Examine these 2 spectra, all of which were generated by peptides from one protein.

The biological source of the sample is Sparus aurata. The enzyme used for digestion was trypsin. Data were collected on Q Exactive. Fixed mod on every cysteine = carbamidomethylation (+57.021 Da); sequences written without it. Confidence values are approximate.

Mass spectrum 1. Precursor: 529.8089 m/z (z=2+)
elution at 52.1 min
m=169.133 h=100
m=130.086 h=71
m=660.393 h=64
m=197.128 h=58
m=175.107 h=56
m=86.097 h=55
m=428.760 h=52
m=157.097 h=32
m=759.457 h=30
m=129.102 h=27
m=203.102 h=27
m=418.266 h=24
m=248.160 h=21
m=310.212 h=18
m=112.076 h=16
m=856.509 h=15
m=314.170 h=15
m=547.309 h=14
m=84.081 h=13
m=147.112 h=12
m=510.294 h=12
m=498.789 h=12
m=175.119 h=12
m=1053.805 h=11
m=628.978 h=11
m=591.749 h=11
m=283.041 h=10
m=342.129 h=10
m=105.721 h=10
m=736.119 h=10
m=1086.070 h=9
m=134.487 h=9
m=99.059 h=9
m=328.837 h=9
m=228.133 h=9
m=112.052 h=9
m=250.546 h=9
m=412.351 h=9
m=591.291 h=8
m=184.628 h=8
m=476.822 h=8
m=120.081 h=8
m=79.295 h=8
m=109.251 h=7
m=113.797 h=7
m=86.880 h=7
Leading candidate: TTPVLEAVTK
Match confidence: 99%
Fragment ions: 84.081 imm K-NH3 | 86.097 imm L/I | 129.102 y1-H2O+ | 130.086 y1-NH3+ | 147.112 y1+ | 169.133 int. PV-CO | 175.107 a2+ | 197.128 int. PV | 203.102 b2+ | 248.160 y2+ | 310.212 int. PVL | 314.170 int. LEA | 418.266 y4+ | 428.760 y8++ | 510.294 int. PVLEA | 547.309 y5+ | 660.393 y6+ | 759.457 y7+ | 856.509 y8+

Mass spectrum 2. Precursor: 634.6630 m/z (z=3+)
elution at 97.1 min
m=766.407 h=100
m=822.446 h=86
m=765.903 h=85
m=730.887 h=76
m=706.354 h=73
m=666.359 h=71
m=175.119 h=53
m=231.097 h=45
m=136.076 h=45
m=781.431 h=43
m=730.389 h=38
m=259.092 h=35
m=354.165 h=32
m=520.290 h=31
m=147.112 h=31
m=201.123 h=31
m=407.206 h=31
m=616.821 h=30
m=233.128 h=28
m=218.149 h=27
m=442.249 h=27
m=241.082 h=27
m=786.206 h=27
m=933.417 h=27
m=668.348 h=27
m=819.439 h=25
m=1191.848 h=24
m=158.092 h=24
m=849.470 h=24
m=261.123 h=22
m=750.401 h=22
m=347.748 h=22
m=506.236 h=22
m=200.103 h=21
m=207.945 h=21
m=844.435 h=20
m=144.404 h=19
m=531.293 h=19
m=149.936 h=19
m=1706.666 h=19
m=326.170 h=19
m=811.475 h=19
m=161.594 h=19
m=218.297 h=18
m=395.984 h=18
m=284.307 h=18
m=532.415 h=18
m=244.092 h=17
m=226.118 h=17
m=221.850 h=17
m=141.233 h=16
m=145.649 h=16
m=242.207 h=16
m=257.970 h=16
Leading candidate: EELAQVREQLGEITMR
Match confidence: 99%
Fragment ions: 158.092 y1-NH3+ | 175.119 y1+ | 200.103 int. AQ | 231.097 a2+ | 241.082 b2-H2O+ | 259.092 b2+ | 354.165 b3-H2O+ | 407.206 y3+ | 520.290 y4+ | 616.821 y10++ | 666.359 y11++ | 706.354 y6+ | 730.389 y12++ | 765.903 y13++ | 766.407 y13++ M+1 | 819.439 y7+ | 822.446 y14++

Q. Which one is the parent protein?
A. Ribosome binding protein 1a (RRBP1, A0A671YV38).

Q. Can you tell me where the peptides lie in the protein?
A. TTPVLEAVTK (255-264), EELAQVREQLGEITMR (941-956).

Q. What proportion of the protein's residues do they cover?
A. Coverage: 26 of 1092 residues, 2%.